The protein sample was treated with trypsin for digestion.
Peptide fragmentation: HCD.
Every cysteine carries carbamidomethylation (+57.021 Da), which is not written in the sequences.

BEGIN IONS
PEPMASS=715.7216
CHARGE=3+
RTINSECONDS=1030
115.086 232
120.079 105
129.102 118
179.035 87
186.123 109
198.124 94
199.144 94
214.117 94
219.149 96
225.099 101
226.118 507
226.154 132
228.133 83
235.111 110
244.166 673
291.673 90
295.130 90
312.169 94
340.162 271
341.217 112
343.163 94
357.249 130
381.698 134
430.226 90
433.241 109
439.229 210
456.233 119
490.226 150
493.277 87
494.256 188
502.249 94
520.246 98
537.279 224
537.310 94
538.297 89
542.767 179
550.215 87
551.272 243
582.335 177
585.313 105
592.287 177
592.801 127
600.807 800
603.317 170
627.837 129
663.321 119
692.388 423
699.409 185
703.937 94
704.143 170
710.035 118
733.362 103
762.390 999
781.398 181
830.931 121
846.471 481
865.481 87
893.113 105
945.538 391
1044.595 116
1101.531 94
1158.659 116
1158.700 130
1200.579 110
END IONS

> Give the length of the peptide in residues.
The peptide is 19 residues long.

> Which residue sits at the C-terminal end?
K = lysine.

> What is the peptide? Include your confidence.
VVNHSPQPQNVVFDVQIPK
Probability correct: 99%

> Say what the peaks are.
120.079 imm(F), 129.102 y1-H2O+, 186.123 int VN-CO, 198.124 int PQ-CO, 199.144 b2+, 214.117 int VN, 225.099 int HS, 226.118 int PQ, 226.154 y2-H2O+, 228.133 int VQ, 244.166 y2+, 340.162 int PQN, 341.217 int VQI, 343.163 int DVQ, 357.249 y3+, 381.698 b7++, 430.226 b8++, 439.229 int PQNV, 494.256 b9++, 520.246 b5-NH3+, 537.279 b5+, 538.297 int PQNVV, 542.767 b10-NH3++, 551.272 b10++, 592.287 b11-NH3++, 600.807 b11++, 692.388 y12++, 699.409 y6+, 710.035 prec-NH3+++, 762.390 b7+, 781.398 b14++, 830.931 b15++, 846.471 y7+, 945.538 y8+, 1044.595 y9+, 1101.531 b10+, 1158.659 y10+

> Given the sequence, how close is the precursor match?
m/z (calc) = 715.7199; error = +2.4 ppm.

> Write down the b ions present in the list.
b2, b5, b7, b8, b9, b10, b11, b14 and b15.